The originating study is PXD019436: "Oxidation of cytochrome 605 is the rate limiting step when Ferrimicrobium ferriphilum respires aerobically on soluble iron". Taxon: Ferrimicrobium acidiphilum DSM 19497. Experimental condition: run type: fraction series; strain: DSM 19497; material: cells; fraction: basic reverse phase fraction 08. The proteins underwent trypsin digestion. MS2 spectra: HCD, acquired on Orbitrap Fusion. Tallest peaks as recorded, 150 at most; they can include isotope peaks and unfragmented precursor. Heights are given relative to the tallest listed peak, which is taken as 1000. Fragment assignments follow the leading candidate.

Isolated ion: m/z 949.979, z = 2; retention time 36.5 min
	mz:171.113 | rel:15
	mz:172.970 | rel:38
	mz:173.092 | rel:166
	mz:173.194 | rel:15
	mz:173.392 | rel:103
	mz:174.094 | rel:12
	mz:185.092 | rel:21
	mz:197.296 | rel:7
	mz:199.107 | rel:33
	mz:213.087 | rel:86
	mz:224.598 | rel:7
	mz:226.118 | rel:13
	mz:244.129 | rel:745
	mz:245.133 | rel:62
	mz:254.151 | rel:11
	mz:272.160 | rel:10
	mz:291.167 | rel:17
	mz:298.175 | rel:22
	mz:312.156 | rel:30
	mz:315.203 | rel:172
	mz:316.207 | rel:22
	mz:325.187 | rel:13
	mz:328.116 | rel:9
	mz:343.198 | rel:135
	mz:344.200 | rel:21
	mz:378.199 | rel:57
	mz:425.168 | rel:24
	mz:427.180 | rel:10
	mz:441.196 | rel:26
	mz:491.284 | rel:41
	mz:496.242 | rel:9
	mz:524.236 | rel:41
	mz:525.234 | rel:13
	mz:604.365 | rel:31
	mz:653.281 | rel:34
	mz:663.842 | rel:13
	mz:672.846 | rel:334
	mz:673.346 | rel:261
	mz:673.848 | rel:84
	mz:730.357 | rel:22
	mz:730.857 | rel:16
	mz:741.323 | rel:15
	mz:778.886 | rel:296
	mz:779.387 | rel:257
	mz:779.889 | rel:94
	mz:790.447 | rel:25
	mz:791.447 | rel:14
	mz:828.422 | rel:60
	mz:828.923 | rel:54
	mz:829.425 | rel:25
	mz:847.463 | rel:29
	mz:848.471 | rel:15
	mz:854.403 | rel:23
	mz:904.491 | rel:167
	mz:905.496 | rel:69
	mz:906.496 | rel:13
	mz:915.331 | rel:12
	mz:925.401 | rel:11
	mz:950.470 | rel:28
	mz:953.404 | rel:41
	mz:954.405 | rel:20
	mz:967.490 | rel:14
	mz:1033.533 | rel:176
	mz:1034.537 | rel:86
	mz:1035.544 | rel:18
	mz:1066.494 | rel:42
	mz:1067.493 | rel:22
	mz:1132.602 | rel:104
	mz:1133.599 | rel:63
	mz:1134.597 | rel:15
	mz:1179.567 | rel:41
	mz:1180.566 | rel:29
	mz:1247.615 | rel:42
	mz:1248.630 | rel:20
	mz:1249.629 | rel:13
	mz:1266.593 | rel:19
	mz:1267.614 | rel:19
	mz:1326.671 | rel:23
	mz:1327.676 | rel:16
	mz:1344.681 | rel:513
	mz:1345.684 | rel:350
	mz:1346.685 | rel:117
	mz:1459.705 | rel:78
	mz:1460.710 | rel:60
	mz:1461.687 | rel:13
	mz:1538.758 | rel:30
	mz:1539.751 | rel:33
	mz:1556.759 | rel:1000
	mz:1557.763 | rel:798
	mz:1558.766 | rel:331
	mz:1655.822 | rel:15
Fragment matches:
- 1556.759: y15
- 1557.763: y15 isotope
- 244.129: b3
- 1344.681: y13
- 1345.684: y13 isotope
- 672.846: y13++
- 1558.766: y15 2nd isotope
- 778.886: y15++
- 673.346: y13++ isotope
- 779.387: y15++ isotope
- 1033.533: y10
- 315.203: a4
- 904.491: y9
- 173.092: b2
- 343.198: b4
- 1346.685: y13 2nd isotope
- 1132.602: y11
- 779.889: y15++ 2nd isotope
- 213.087: internal-PD
- 1034.537: y10 isotope
- 673.848: y13++ 2nd isotope
- 1459.705: y14
- 905.496: y9 isotope
- 1133.599: y11 isotope
- 245.133: b3 isotope
- 828.422: y16++
- 1460.710: y14 isotope
- 378.199: y4
- 828.923: y16++ isotope
- 524.236: internal-PDPDV
- 491.284: y5
- 653.281: internal-PDPDVE
- 1539.751: y15-H2O isotope
- 604.365: y6
- 1538.758: y15-H2O
- 312.156: internal-VPD
- 847.463: y8
- 441.196: internal-PDVE
- 790.447: y7
- 829.425: y16++ 2nd isotope
- 425.168: internal-PDPD
- 1326.671: y13-H2O
- 730.357: y14++
- 316.207: a4 isotope
- 185.092: internal-PD-CO
- 344.200: b4 isotope
- 1035.544: y10 2nd isotope
- 291.167: y3
- 730.857: y14++ isotope
- 1327.676: y13-H2O isotope
- 171.113: internal-AV
- 1134.597: y11 2nd isotope
- 848.471: y8 isotope
- 1655.822: y16
- 791.447: y7 isotope
- 325.187: b4-H2O
- 906.496: y9 2nd isotope
- 226.118: b3-H2O
- 663.842: y13-H2O++
- 525.234: internal-PDPDV isotope
- 174.094: b2 isotope
- 427.180: internal-DPDV
- 328.116: internal-DPD
Sequences that fit: {"TAAVPDPDVEGGWILSGSK": 0.99}
Theoretical neutral mass: 1897.9422 Da
Bond coverage: 14 of 18
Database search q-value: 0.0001
Protein match: Acyl-CoA dehydrogenase (mmgC3, A0A0D8FUZ2)
Taxon: Ferrimicrobium acidiphilum
Order taken from the database: T1-A2, P7-D8, G17-K19